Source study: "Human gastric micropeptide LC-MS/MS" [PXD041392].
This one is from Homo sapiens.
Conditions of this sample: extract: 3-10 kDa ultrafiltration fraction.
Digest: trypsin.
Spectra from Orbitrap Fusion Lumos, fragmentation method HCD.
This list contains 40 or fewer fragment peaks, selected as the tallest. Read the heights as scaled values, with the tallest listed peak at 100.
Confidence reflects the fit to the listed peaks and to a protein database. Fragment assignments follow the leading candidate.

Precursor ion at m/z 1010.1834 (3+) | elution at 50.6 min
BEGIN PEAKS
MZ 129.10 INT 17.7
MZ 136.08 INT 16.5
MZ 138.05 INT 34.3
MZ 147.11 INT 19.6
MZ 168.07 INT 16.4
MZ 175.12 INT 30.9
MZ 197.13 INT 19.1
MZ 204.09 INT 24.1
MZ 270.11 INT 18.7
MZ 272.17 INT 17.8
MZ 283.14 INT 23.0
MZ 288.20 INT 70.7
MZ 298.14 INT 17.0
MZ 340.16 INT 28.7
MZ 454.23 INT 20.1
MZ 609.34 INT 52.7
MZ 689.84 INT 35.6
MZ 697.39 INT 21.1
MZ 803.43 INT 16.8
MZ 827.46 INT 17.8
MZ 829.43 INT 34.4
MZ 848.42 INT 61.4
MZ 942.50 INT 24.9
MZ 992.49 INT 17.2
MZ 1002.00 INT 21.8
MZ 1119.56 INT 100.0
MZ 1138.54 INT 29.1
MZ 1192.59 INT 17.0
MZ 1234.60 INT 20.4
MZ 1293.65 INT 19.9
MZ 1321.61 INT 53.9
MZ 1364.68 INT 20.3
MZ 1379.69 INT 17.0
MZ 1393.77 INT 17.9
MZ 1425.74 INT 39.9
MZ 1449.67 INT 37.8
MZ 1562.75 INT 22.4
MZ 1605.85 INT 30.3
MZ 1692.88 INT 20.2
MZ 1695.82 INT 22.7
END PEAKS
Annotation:
y_1 +K: 147.11
y_5: 609.34
y_7 +GY: 829.43
y_8 +I: 942.50
y_13: 1425.74
y_16 +PAV: 1692.88
b_3 +LGT: 272.17
y_1-H2O: 129.10
b_5-H2O: 454.23
Y immonium: 136.08
Rank 1: LGTAEIEDAIADHPAVPESAVIGYPHDIK [90%]
Modifications: none
Elemental formula: C135H210N34O45
Calculated mass: 3027.5189 Da
Error: +3.1 ppm
Share of listed intensity explained: 23%
Bond coverage: 7 of 28
Protein match: Acetyl-coenzyme A synthetase 2-like, mitochondrial (ACSS1, Q9NUB1)
Protein positions: 560-588
Protein's organism: Homo sapiens
Precursor neutral mass: 3027.528 Da
Order not fixed by the main ion series: L1-T3, A4-H13, P14-V16, P17-V21, G23-Y24, P25-I28